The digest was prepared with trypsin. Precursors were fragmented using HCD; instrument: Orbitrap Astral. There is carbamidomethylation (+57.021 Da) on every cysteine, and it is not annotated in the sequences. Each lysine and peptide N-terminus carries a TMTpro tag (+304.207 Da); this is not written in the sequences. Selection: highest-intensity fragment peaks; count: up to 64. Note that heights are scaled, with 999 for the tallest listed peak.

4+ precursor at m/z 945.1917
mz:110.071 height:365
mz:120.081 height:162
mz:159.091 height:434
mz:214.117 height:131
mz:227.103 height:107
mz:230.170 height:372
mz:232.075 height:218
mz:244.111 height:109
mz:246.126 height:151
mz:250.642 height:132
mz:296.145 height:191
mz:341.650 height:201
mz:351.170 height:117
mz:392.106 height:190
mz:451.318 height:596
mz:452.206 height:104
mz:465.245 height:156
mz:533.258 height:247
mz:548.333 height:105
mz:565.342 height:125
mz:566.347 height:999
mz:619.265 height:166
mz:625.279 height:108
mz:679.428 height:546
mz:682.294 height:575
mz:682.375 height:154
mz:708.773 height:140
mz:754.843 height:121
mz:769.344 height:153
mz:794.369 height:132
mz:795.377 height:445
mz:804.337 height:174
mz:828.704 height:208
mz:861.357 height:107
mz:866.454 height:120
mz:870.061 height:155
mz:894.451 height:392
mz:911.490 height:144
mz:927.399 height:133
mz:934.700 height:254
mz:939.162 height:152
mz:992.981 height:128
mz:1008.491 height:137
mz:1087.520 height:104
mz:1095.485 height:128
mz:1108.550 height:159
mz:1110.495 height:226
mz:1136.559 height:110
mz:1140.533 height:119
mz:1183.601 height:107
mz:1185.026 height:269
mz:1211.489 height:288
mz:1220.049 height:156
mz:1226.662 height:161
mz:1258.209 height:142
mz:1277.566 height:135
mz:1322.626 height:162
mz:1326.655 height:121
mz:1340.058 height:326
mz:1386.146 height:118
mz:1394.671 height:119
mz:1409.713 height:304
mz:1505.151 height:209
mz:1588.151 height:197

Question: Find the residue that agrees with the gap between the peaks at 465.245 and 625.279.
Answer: A gap of 160.034 fits cysteine (C) with carbamidomethylation, residue mass 160.031.

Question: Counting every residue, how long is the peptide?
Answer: The peptide is 27 residues long.

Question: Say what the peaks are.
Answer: 451.318: y1, 566.347: y2, 679.428: y3, 1183.601: y7, 1409.713: y9, 992.981: y13²⁺, 465.245: b1, 625.279: b2, 682.294: b3, 795.377: b4, 894.451: b5, 1008.491: b6, 1136.559: b8, 1322.626: b10, 1185.026: b18²⁺, 548.333: y2-H2O, 1220.049: y17-NH3²⁺, 1277.566: y18-NH3²⁺, 866.454: a5, 1108.550: a8, 214.117: internal VN, 227.103: internal PE, 232.075: internal CA, 392.106: internal CAC, 110.071: Imm-H, 120.081: Imm-F, 159.091: Imm-W

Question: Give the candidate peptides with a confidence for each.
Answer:
1. CCGLVNGAADWGNNFQHYPELCACLDK, probability 0.99

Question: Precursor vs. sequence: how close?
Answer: The m/z should be 945.1936 in theory, so the error is -2.0 ppm.

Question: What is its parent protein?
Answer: Tetraspanin-8 (TSPAN8, P19075), residues 151 to 177.

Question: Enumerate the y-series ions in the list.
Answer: y1, y2, y3, y7, y9 and y13.